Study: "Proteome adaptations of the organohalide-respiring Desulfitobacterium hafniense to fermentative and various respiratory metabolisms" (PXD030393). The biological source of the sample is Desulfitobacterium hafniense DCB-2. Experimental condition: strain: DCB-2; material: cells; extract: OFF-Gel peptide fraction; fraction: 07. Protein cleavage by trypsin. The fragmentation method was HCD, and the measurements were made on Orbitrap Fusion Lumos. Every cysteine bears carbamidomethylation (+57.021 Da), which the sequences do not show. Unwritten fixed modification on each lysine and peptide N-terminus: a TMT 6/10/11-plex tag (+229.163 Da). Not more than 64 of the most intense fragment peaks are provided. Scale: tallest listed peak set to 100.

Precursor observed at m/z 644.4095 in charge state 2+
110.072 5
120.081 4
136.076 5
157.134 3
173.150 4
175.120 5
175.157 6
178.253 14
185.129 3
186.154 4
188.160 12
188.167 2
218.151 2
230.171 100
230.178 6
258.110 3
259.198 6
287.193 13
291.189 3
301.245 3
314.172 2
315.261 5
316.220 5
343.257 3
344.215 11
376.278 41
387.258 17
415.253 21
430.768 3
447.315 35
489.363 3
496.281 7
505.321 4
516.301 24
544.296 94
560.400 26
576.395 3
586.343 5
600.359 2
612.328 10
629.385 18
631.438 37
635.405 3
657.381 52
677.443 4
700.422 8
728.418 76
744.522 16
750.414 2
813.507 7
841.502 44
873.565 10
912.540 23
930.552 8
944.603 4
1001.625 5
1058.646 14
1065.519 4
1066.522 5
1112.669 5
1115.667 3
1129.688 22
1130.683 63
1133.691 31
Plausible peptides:
1) GGAEIALAK: 99%
Mods: only the fixed ones; Calculated mass: 1286.7964 Da; Precursor error: +6.3 ppm; Backbone bonds with an ion: 8 of 8; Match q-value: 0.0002; Neutral mass: 1286.804 Da; Order not shown by the fragments: none
Fragment ions: 230.171 is intact tag | 544.296 is b4 | 728.418 is b6 | 657.381 is b5 | 841.502 is b7 | 376.278 is y1 | 631.438 is y4 | 447.315 is y2 | 560.400 is y3 | 516.301 is a4 | 912.540 is b8 | 415.253 is b3 | 629.385 is a5 | 387.258 is a3 | 744.522 is y5 | 287.193 is b1 | 344.215 is b2 | 873.565 is y6 | 700.422 is a6 | 813.507 is a7 | 259.198 is a1 | 1001.625 is y8 | 316.220 is y4 2+ | 944.603 is y7 | 635.405 is parent-H2O 2+ | 258.110 is internal GAE | 157.134 is internal IA-CO | 185.129 is internal IA | 314.172 is internal AEI